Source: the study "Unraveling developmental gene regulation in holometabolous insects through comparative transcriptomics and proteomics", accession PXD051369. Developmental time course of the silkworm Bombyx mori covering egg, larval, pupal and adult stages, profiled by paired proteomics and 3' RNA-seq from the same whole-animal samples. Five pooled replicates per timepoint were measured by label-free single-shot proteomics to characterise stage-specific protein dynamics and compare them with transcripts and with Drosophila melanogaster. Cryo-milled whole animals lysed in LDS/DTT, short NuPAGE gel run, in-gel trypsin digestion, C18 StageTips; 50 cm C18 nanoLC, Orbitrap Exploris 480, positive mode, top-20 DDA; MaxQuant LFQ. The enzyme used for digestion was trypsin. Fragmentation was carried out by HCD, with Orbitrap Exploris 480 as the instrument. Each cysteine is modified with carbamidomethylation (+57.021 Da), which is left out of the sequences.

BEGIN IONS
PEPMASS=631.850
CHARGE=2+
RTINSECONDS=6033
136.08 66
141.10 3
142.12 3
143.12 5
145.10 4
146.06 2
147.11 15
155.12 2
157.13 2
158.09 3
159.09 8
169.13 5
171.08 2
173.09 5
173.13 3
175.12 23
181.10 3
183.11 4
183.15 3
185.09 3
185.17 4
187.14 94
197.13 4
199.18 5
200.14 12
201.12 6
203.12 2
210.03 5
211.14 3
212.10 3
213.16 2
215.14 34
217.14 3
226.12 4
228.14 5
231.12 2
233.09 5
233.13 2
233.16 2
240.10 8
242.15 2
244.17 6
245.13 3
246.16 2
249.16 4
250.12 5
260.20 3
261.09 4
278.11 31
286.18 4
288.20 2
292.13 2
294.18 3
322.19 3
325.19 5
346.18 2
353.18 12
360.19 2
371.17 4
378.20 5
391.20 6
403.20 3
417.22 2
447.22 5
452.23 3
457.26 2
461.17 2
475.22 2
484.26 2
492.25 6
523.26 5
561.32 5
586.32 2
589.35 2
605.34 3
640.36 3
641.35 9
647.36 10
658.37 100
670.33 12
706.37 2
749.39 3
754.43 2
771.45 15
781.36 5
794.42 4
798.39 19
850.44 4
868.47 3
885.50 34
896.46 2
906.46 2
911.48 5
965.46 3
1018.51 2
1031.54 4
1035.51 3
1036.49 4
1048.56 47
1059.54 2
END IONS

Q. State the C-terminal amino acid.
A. It is arginine (R).

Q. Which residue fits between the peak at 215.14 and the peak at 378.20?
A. The gap amounts to 163.06; the matching residue is tyrosine (Y) at residue mass 163.06.

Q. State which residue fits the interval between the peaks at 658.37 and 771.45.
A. They sit 113.08 apart, and that matches leucine or isoleucine (L/I) (residue mass 113.08).

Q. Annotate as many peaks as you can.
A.
y1 175.12
y2 288.20
y4 561.32
y5 658.37
y6 771.45
y7 885.50
y8 1048.56
b2 215.14
b3 378.20
b4 492.25
b5 605.34
y1-NH3 158.09
y3-NH3 457.26
y5-H2O 640.36
y5-NH3 641.35
y6-NH3 754.43
y7-NH3 868.47
y8-NH3 1031.54
b2-H2O 197.13
b3-H2O 360.19
b4-NH3 475.22
a2 187.14
IP-CO internal 183.15
PS internal 185.09
NI-CO internal 200.14
IP internal 211.14
NI internal 228.14
YN-CO internal 250.12
YN internal 278.11
NIP internal 325.19
PSW internal 371.17
LYN internal 391.20
IPSW internal 484.26
immonium Y 136.08
immonium W 159.09

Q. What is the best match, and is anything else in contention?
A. TLYNIPSWIR
Confidence: 0.99